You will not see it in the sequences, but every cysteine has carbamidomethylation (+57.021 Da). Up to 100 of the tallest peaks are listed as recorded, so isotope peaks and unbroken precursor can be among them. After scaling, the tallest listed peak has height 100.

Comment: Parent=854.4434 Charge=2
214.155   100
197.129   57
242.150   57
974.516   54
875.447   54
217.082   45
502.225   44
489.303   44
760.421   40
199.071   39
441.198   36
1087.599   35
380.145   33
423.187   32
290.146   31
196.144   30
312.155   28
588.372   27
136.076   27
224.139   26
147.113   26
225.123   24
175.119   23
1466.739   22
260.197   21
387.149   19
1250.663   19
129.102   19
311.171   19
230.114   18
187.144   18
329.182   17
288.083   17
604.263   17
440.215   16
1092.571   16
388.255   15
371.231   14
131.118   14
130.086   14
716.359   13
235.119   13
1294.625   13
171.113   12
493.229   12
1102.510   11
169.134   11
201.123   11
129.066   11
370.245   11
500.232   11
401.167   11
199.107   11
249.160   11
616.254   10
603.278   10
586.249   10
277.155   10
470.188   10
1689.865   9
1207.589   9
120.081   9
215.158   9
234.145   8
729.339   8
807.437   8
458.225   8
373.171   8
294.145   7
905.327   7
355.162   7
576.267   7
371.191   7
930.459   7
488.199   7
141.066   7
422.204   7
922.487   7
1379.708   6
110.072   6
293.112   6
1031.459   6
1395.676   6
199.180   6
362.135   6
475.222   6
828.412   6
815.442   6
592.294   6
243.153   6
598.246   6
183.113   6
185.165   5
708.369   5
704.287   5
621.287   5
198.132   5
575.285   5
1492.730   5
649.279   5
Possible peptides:
- QLSEYLVDGDVTQIK (very strong, 99%)
Modified residues: none | Molecular formula: C75H122N18O27 | Theoretical neutral mass: 1706.8727 Da | Precursor error: -0.3 ppm | Bonds covered: 12 of 14 | Neutral mass: 1706.872 Da | Stretches of unproven order: Q1-L2, G9-D10
Ions assigned:
147.113 y(1)
260.197 y(2)
388.255 y(3)
489.303 y(4)
588.372 y(5)
760.421 y(7)
875.447 y(8)
974.516 y(9)
1087.599 y(10)
1250.663 y(11)
1379.708 y(12)
1466.739 y(13)
242.150 b(2)
329.182 b(3)
458.225 b(4)
621.287 b(5)
129.102 y(1)-H2O
130.086 y(1)-NH3
370.245 y(3)-H2O
371.231 y(3)-NH3
224.139 b(2)-H2O
225.123 b(2)-NH3
311.171 b(3)-H2O
312.155 b(3)-NH3
440.215 b(4)-H2O
441.198 b(4)-NH3
603.278 b(5)-H2O
604.263 b(5)-NH3
716.359 b(6)-H2O
930.459 b(8)-H2O
1102.510 b(10)-H2O
214.155 a(2)
183.113 internal LS-H2O
199.071 internal SE-H2O
201.123 internal LS
217.082 internal SE
230.114 internal TQ
249.160 internal YL-CO
277.155 internal YL
288.083 internal DGD
293.112 internal EY
362.135 internal SEY-H2O
373.171 internal GDVT
380.145 internal SEY
387.149 internal VDGD
493.229 internal LSEY
136.076 immonium Y
215.158 a(2) isotope
243.153 b(2) isotope

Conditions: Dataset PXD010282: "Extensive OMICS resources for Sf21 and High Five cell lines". Organisms in this study: Spodoptera frugiperda and Trichoplusia ni. Conditions of this sample: strain: Sf21; material: cells; extract: tryptic peptides, high pH reversed-phase prefractionated; method: MaxQuant Andromeda peak list, HCD FTMS. Cleaved with trypsin. Multiply charged fragments may be listed at their singly charged m/z, since the data were charge-deconvoluted.